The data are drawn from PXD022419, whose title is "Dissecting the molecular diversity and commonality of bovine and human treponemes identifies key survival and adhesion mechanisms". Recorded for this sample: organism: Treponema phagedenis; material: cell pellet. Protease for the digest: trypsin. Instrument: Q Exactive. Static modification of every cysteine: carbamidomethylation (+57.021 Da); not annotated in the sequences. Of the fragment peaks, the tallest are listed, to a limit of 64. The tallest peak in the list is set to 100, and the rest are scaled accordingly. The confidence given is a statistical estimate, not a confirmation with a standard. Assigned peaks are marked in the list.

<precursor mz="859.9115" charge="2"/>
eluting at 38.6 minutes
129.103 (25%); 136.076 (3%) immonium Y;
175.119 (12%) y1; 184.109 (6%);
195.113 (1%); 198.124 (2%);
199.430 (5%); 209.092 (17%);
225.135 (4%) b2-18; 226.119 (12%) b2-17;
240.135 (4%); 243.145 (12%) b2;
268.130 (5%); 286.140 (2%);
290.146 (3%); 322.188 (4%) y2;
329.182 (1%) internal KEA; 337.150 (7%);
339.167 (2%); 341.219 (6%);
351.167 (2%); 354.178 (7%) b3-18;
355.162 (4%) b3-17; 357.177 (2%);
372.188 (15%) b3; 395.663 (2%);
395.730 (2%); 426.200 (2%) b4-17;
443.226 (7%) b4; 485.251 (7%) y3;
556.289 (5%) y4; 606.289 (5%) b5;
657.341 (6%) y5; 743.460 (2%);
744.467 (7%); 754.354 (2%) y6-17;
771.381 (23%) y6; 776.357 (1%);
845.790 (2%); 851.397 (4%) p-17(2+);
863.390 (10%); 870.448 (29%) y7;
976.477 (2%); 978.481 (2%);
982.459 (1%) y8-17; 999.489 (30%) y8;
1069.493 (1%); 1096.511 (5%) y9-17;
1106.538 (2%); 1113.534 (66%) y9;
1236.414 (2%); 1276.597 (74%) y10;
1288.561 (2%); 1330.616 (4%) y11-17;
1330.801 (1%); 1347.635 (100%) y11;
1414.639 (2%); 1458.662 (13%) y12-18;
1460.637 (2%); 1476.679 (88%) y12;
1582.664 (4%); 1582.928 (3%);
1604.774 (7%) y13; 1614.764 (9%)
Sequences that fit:
  NKEAYNEVNTAYFR (99%)
Calculated mass: 1717.8060 Da; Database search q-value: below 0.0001; Protein match: FTR1 family iron permease (FUT82_07540, A0A0B7H0Z9); Location: 64-77; Measured neutral mass: 1717.808 Da